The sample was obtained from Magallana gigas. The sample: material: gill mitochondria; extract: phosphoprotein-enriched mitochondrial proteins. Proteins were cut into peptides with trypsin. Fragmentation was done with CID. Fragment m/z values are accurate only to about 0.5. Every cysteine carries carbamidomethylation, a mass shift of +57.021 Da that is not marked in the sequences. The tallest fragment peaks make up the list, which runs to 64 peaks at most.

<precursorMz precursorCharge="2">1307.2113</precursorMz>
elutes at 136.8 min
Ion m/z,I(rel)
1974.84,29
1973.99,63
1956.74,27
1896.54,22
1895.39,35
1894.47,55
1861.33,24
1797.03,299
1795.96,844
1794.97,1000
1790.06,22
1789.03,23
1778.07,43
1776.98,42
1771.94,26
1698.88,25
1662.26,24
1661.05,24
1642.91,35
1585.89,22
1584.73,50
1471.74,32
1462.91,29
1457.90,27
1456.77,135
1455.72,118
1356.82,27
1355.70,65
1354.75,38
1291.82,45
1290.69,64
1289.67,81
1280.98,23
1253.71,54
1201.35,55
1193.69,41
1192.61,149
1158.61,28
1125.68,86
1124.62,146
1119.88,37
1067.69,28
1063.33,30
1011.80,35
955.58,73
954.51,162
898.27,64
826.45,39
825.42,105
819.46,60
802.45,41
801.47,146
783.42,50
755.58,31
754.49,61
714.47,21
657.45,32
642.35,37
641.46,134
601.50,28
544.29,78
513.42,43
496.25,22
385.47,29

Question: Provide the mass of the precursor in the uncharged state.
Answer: From (m/z − 1.00728) × 2 we get 2612.408 Da.

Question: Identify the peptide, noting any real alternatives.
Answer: VLYIGSSVPLETTEGLEAIQQPLR
Confidence in the match: secure, 99%
Other contenders: none

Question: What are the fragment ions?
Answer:
  496.25 y4-NH3
  513.42 y4
  641.46 y5
  642.35 y5 M+1
  754.49 y6
  755.58 y6 M+1
  801.47 b8-H2O
  819.46 b8
  825.42 y7
  826.45 y7 M+1
  954.51 y8
  955.58 y8 M+1
  1067.69 y9
  1124.62 y10
  1125.68 y10 M+1
  1158.61 b11
  1192.61 y22-H2O^2+ or y22-NH3^2+
  1201.35 y22^2+
  1253.71 y11
  1354.75 y12
  1455.72 y13
  1471.74 b14-H2O
  1584.73 y14
  1585.89 y14 M+1
  1771.94 b17-NH3
  1776.98 y16-H2O
  1778.07 y16-H2O M+1
  1789.03 b17
  1790.06 b17 M+1
  1794.97 y16
  1795.96 y16 M+1

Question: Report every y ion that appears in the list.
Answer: y4, y5, y6, y7, y8, y9, y10, y11, y12, y13, y14, y16 and y22.

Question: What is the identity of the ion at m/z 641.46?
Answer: m/z 641.46 is due to y5, that is, the last 5 residues (QQPLR), charge 1+.

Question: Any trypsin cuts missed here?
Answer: The peptide contains none.